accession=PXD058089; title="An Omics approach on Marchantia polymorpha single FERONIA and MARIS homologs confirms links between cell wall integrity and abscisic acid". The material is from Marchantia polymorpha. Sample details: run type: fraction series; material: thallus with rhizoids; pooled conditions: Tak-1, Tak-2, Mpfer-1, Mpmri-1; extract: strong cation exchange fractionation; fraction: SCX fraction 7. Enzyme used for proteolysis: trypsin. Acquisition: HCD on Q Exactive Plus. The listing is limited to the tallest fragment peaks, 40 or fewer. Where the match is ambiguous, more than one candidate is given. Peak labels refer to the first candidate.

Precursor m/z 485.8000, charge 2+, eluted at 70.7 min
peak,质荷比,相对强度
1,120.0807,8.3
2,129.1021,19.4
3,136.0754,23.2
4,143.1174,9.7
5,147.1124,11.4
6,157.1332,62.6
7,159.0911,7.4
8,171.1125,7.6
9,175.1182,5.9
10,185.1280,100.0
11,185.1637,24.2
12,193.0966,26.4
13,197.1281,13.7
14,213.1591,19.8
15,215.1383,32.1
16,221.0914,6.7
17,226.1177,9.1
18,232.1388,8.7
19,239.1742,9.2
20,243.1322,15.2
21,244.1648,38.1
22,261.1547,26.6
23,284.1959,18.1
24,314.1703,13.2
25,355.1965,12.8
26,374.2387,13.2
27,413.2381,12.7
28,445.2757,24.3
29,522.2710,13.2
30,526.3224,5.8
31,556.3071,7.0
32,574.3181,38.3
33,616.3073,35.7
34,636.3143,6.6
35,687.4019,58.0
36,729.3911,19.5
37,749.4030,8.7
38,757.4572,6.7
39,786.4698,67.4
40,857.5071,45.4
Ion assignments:
129.1021 y1-H2O
143.1174 int(AV-CO)
147.1124 y1
157.1332 a2
171.1125 int(AV)
185.1280 b2
185.1637 int(VL-CO)
213.1591 int(VL)
215.1383 int(LE-CO)
243.1322 int(LE)
261.1547 y2
284.1959 b3
314.1703 int(LEA)
374.2387 y3
413.2381 int(AVLE)
445.2757 y4
526.3224 b5
556.3071 y5-H2O
574.3181 y5
687.4019 y6
786.4698 y7
857.5071 y8
Sequence: IAVLEALNK (99%)
Modifications: none
Intensity explained: 71%
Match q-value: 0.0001
Observed mass: 969.585 Da
Order taken from the database: none